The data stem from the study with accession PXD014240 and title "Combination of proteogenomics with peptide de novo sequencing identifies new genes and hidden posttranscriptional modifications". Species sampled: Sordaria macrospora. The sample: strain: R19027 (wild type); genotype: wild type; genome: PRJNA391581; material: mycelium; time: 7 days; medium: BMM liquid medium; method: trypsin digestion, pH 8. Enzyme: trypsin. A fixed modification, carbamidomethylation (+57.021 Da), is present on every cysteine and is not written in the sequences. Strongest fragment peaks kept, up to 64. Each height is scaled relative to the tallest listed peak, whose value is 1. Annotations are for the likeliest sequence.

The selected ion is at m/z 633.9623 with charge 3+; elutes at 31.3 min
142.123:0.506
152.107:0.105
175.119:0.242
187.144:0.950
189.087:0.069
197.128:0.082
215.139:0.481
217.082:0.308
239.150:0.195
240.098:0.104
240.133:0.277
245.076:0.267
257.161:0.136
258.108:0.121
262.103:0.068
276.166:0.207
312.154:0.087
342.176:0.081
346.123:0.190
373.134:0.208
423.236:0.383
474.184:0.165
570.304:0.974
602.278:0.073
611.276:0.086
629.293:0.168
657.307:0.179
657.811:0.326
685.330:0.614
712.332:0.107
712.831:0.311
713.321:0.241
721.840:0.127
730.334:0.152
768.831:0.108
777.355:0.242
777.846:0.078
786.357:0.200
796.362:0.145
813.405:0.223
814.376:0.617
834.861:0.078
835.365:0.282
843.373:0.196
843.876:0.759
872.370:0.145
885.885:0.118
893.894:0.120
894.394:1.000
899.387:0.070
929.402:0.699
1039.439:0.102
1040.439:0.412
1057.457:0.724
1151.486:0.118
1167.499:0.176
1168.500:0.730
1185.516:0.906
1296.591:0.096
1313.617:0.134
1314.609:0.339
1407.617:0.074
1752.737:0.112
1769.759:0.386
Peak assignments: 175.12 -> y1 +R, 276.17 -> y2 +T, 423.24 -> y3 +F, 570.30 -> y4 +F, 685.33 -> y5 +D, 814.38 -> y6 +E, 929.40 -> y7 +D, 1057.46 -> y8 +Q, 1185.52 -> y9 +Q, 1313.62 -> y10 +K, 657.31 -> y10²⁺, 843.37 -> y13²⁺ +DEQ, 893.89 -> y14²⁺ +T, 215.14 -> b2 +IT, 796.36 -> y6-H2O, 1039.44 -> y8-H2O, 1040.44 -> y8-NH3, 1167.50 -> y9-H2O, 1168.50 -> y9-NH3, 1296.59 -> y10-NH3, 712.33 -> y11-H2O²⁺, 712.83 -> y11-NH3²⁺, 777.36 -> y12-NH3²⁺, 834.86 -> y13-NH3²⁺, 1769.76 -> y14-NH3, 197.13 -> b2-H2O, 312.15 -> b3-H2O, 187.14 -> a2, 189.09 -> int(TD-CO), 217.08 -> int(TD), 240.10 -> int(EQ-H2O), 245.08 -> int(DE), 257.16 -> int(QK), 258.11 -> int(EQ), 346.12 -> int(TDE), 373.13 -> int(DEQ), 474.18 -> int(TDEQ)
Best hit: ITDEQKQQDEDFFTR (prob. 99%)
Elemental formula: C81H122N22O31 | Theoretical neutral mass: 1898.8646 Da | Mass error: +0.2 ppm | Intensity explained: 66% | Backbone bonds with an ion: 12 of 14 | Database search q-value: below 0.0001 | Precursor neutral mass: 1898.865 Da | Residues the ladder does not order: D3-Q5